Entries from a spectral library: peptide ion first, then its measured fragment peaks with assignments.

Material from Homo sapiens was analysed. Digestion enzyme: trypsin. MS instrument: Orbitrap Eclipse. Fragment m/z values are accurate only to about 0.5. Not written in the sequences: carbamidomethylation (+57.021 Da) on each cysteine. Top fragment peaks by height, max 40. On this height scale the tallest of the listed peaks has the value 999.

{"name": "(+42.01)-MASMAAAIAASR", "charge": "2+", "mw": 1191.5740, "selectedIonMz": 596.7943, "mz_values": [201.07,202.06,213.10,215.08,217.15,228.02,233.24,245.27,272.26,273.14,276.38,282.25,297.10,302.18,332.18,341.29,358.18,369.22,375.38,386.42,401.45,404.14,415.31,472.30,476.32,482.44,563.36,676.52,730.46,747.57,844.52,861.79,904.79,913.61,930.65,931.63,936.76,948.76,958.59,1079.83], "intensity_values": [121,65,29,95,439,37,42,125,165,163,45,108,139,75,30,46,29,30,46,42,30,29,29,37,97,28,376,399,44,160,34,150,37,30,62,44,35,999,30,132], "ion": ["","","","","a2","","","b2","","","","","","","b3","","","","","y4-H2O","","","","","","","","b7","y8","","y9-NH3","y9","","b10-H2O","y10-H2O","","","y10","",""]}
Estimated confidence: near certain, 98%

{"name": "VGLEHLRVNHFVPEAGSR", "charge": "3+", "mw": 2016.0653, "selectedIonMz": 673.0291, "mz_values": [175.21,185.19,201.08,213.16,274.18,329.09,330.12,390.15,443.58,486.34,500.48,509.54,564.43,573.98,578.40,616.38,637.98,639.96,651.55,652.20,655.39,667.39,701.18,701.90,715.44,741.82,771.20,772.35,804.43,810.04,860.30,861.42,862.46,874.26,874.90,931.28,1018.45,1019.39,1020.39,1132.58], "intensity_values": [85,134,72,150,77,143,80,117,107,73,126,89,369,70,526,999,286,146,161,264,197,186,149,126,320,103,113,137,75,221,90,154,194,101,113,90,164,206,93,112], "ion": ["y1","","","","","","","y4","","","y9 2+ or b13 3+","","","","b10 2+","y6","","","","b11 2+","","prec-H2O 3+","","","y7","","","","","y14 2+","","","y8","","y15 2+","y16 2+","b9","","",""]}
Estimated confidence: near certain, 99%

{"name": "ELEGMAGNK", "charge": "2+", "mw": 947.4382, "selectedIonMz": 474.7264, "mz_values": [169.07,173.21,175.19,183.17,187.16,197.11,201.22,209.11,215.22,225.05,226.12,243.20,244.21,261.06,283.06,300.09,301.13,318.19,338.07,354.16,371.01,372.28,389.20,390.95,411.21,433.07,460.35,520.22,542.14,556.29,577.26,606.15,620.29,649.22,688.21,706.33,716.37,717.27,848.28,849.41], "intensity_values": [176,115,179,84,333,789,110,93,999,331,150,229,262,193,182,245,99,426,84,125,92,112,819,107,327,86,90,151,86,89,911,96,86,122,246,560,92,126,124,420], "ion": ["","","","","","","","","a2","b2-H2O","","b2","","y2","","y3-H2O","","y3","","b3-H2O","","b3","y4","","b4-H2O","","","y5","b5-H2O","","y6","","","","b7","y7","","","",""]}
Estimated confidence: near certain, 99%